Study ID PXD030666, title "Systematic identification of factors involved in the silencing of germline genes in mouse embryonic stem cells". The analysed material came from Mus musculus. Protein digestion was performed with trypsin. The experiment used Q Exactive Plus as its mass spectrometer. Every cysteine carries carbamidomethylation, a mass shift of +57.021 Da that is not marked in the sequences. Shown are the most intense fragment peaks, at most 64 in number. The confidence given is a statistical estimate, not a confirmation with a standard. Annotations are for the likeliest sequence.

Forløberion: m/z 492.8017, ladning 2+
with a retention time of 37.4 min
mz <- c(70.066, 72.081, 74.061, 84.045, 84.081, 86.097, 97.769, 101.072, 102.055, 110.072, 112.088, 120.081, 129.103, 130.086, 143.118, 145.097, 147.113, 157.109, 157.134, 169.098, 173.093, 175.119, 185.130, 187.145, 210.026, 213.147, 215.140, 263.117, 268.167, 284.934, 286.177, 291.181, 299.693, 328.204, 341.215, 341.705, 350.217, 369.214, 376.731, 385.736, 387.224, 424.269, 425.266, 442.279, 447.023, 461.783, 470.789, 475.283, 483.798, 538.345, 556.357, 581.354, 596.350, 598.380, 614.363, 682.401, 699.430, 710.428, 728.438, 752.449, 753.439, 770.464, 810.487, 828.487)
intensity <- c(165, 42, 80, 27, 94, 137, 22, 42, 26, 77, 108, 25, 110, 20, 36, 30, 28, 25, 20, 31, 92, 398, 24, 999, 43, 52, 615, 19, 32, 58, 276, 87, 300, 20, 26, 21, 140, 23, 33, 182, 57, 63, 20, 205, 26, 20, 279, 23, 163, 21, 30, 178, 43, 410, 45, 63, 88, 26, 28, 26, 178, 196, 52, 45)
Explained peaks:
mz,ion
175.119,y(1) +R
598.380,y(5)
299.693,y(5)++
699.430,y(6) +T
350.217,y(6)++
770.464,y(7) +A
385.736,y(7)++
442.279,y(8)++ +L
215.140,b(2) +TL
286.177,b(3) +A
387.224,b(4) +T
810.487,b(8)
157.109,y(1)-H2O
581.354,y(5)-NH3
291.181,y(5)-NH3++
682.401,y(6)-NH3
341.215,y(6)-H2O++
341.705,y(6)-NH3++
752.449,y(7)-H2O
753.439,y(7)-NH3
376.731,y(7)-H2O++
268.167,b(3)-H2O
369.214,b(4)-H2O
74.061,a(1)
187.145,a(2)
483.798,p-H2O++
145.097,AT-CO internal
157.134,LA-CO internal
169.098,PA internal
173.093,AT internal
185.130,LA internal
424.269,PAVR internal
70.066,imm(P)
72.081,imm(V)
86.097,imm(L/I)
112.088,imm(R-NH3)
Match: TLATPAVRR
Estimated probability: 99%
PTMs: none | Elemental formula: C42H77N15O12 | Calculated monoisotopic mass: 983.5876 Da | Share of listed intensity explained: 81% | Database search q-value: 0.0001 | From protein: Lipoamide acyltransferase component of branched-chain alpha-keto acid dehydrogenase complex, mitochondrial (Dbt, P53395) | Protein positions: 171-179